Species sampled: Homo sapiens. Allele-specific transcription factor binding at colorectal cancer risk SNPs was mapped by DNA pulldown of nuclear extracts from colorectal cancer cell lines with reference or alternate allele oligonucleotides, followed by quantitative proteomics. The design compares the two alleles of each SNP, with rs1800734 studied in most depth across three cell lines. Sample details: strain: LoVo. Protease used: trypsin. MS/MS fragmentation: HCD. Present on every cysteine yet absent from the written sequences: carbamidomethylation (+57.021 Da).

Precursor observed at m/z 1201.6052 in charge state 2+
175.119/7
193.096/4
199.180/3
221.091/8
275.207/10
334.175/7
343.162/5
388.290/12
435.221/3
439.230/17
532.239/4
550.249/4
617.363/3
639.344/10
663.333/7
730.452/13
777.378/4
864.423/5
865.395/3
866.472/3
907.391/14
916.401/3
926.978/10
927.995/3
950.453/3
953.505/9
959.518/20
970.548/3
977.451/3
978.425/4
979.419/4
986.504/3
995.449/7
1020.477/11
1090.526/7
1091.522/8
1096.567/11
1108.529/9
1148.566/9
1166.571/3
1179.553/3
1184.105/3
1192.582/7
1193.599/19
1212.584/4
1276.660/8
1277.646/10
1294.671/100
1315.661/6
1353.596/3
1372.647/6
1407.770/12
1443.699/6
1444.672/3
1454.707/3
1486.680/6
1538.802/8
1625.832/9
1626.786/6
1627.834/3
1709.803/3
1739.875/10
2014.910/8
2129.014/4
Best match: GYLTDLNSMIPTHGGDINDIKK (confidence 99%)
Mods: none
Elemental formula: C104H168N28O35S
Calculated mass: 2401.1948 Da
Error: +0.5 ppm
Matched intensity: 66%
Backbone bonds with an ion: 16 of 21
Protein match: Pre-mRNA-processing factor 6 (PRPF6, O94906)
Order not fixed by the main ion series: G1-Y2, P11-T12, G14-D16
Peak identities: y12 1294.671, y9 959.518, y6 730.452, y3 388.290, y13 1407.770, y10 1096.567, y12-NH3 1277.646, y17²⁺ 926.978, y2 275.207, y16 1739.875, b10 1108.529, y15 1625.832, b10-NH3 1091.522, b19 2014.910, y14 1538.802, b2 221.091, y12-H2O 1276.660, precursor-H2O²⁺ 1192.582, b10-H2O 1090.526, b9 995.449, b6 663.333, b3 334.175, b13 1443.699, internal DLN 343.162, b8 864.423, b5 550.249, b7 777.378, b5-H2O 532.239, a2 193.096, b9-NH3 978.425, b9-H2O 977.451, b4 435.221, y5 617.363, b18²⁺ 950.453